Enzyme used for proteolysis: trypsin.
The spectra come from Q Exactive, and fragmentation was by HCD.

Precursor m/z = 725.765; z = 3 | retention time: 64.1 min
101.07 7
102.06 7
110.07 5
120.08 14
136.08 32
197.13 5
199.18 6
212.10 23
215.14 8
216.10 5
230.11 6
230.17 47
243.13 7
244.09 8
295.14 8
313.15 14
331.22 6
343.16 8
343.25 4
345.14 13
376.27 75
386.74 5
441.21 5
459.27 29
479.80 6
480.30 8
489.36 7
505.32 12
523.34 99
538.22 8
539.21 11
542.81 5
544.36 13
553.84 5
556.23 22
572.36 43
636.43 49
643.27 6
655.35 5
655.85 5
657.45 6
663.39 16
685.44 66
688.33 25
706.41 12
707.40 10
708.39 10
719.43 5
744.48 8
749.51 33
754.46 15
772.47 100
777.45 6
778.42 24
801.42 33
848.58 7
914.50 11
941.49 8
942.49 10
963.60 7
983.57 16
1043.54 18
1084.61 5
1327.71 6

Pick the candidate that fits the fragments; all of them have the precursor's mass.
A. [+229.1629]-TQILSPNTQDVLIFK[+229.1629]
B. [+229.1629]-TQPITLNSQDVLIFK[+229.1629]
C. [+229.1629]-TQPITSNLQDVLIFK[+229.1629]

Final answer: A, [+229.1629]-TQILSPNTQDVLIFK[+229.1629].

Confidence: secure
Assignments: Imm-Q (101.07), Imm-F (120.08), internal PN (212.10), internal NT (216.10), internal TQ (230.11), tag ion (230.17), internal QD (244.09), internal PNT-H2O (295.14), internal PNT (313.15), b1 (331.22), internal QDV (343.16), internal TQD (345.14), y1 (376.27), internal PNTQ (441.21), b2 (459.27), y2 (523.34), a3 (544.36), internal PNTQD (556.23), b3 (572.36), y3 (636.43), a4 (657.45), b4 (685.44), a5 (744.48), y4 (749.51), b5-H2O (754.46), b5 (772.47), y5 (848.58), y6 (963.60), b7 (983.57), b8 (1084.61), b10 (1327.71)